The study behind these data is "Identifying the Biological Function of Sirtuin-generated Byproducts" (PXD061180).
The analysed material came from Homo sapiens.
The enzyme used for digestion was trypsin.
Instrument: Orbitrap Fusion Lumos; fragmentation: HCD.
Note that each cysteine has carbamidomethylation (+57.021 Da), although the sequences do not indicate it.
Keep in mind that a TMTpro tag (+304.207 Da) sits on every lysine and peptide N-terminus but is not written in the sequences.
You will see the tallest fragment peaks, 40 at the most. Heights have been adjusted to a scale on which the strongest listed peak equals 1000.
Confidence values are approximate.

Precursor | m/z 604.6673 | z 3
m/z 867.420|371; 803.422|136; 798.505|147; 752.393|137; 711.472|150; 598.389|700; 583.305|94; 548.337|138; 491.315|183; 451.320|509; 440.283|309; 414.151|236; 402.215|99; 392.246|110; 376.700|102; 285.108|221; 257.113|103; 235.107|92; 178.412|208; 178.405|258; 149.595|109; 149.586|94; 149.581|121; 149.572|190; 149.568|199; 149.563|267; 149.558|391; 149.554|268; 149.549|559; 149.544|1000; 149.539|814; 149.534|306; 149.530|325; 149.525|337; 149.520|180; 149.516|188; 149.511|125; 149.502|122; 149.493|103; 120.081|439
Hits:
1. SVGGM[Oxidation]DFSLFK | 0.99
Modified residues: oxidation on M5 | Calculated monoisotopic mass: 1810.9785 Da | Bonds covered: 9 of 10 | Source protein: UDP-glucose:glycoprotein glucosyltransferase 1 (UGGT1, Q9NYU2) | Protein's organism: Homo sapiens
Peak assignments: y2 (598.389); y1 (451.320); immonium F (120.081); b6 (867.420); b2 (491.315); y3 (711.472); y4 (798.505); b3 (548.337); b5 (752.393); b6-CH4SO (803.422); b1 (392.246)